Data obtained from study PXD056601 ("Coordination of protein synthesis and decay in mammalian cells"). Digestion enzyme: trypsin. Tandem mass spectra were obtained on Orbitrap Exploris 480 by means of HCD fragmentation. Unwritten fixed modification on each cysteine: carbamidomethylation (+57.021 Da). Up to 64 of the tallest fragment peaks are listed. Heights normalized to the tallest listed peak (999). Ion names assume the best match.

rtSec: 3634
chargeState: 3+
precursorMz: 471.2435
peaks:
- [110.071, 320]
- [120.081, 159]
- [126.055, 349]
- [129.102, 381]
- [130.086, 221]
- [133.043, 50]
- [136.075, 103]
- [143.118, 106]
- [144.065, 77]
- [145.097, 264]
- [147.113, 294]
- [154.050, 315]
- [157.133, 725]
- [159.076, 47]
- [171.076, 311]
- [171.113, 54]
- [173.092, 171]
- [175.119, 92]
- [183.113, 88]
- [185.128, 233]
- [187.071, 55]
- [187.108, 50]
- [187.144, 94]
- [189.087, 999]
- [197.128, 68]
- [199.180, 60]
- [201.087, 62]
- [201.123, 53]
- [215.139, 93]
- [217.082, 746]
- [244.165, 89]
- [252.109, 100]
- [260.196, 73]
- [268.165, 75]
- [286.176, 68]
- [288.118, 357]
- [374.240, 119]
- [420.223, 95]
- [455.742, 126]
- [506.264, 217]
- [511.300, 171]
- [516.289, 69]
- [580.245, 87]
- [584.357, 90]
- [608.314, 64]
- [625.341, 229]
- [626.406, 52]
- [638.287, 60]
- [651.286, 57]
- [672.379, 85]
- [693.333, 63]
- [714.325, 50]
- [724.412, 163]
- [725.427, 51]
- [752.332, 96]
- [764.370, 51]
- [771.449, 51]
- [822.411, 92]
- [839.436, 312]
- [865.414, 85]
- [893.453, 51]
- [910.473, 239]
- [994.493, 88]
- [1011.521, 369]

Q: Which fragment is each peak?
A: y1 (147.113) | y2 (260.196) | y3 (374.240) | y4 (511.300) | y5 (625.341) | y6 (724.412) | y7 (839.436) | y7^2 (420.223) | y8 (910.473) | y8^2 (455.742) | y9 (1011.521) | y9^2 (506.264) | b2 (217.082) | b3 (288.118) | y1-H2O (129.102) | y1-NH3 (130.086) | y5-NH3 (608.314) | y7-NH3 (822.411) | y8-NH3 (893.453) | y9-NH3 (994.493) | a2 (189.087) | internal TA-CO (145.097) | internal AI-CO (157.133) | internal AD-CO (159.076) | internal TA (173.092) | internal AI (185.128) | internal AD (187.071) | internal IT-CO (187.144) | internal IT-H2O (197.128) | internal EA (201.087) | internal IT (215.139) | internal NH (252.109) | internal AIT-H2O (268.165) | internal AIT (286.176) | immonium H (110.071)

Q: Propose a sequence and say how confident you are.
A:
1) SEAITADVNHNLK [confident, 99%]